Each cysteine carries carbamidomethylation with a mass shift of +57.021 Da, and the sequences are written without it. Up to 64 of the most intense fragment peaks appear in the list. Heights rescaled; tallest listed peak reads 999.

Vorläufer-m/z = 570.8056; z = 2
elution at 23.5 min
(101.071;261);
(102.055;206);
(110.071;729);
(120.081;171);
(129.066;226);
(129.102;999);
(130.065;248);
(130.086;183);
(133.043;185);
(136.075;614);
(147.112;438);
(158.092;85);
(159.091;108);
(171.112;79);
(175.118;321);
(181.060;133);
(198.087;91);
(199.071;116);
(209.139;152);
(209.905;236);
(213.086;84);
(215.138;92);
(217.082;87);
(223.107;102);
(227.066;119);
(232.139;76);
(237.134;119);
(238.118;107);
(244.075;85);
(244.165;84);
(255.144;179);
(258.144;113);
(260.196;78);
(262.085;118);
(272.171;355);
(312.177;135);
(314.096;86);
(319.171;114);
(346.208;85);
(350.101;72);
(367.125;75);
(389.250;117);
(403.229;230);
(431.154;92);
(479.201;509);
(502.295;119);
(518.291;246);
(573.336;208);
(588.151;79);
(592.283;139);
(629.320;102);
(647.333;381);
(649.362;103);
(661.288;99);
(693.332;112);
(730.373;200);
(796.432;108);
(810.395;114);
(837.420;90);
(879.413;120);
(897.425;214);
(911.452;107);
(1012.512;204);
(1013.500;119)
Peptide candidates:
- KTDFFVGAQK [confident]
PTMs: none; Calculated mass: 1139.5975 Da; Precursor error: -0.8 ppm; Backbone bonds with an ion: 8 of 9; From protein: Nuclear migration protein nudC (LOC116291333, A0A6P8HF53); Location: 38-47; Precursor neutral mass: 1139.597 Da; Order taken from the database: A8-Q9
Identified fragments: y1-18 129.102, y1 147.112, Imm-Q 101.071, y4 403.229, y9 1012.512, y1-17 130.086, Imm-F 120.081, y5 502.295, y2-17 258.144, y7 796.432, y8 911.452, y6 649.362, y3 346.208

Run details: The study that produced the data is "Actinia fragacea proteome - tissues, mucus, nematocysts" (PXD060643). This sample is of Actinia fragacea origin. Sample details: extract: SDT buffer protein extract, trypsin digest. The protease here was trypsin. The instrument was Q Exactive HF.